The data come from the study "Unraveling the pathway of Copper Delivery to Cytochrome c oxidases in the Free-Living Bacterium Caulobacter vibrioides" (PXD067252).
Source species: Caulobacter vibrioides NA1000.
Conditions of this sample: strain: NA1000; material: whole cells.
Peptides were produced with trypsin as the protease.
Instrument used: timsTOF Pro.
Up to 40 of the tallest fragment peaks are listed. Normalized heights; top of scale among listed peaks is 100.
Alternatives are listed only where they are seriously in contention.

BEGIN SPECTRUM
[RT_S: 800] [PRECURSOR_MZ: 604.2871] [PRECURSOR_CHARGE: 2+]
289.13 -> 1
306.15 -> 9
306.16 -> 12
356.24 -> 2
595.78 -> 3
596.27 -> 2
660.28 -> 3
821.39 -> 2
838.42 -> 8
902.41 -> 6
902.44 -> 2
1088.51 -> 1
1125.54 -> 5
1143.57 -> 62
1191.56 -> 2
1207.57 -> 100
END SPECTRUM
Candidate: RGM(ox)IQGQDMR
How sure: 60%
Other candidates: something unlisted [40%]
Measured neutral mass: 1206.560 Da
Fragment annotation: 306.16 y2, 902.41 b8, 289.13 y2-17, 838.42 b8-64, 595.78 precursor-17^2, 1207.57 precursor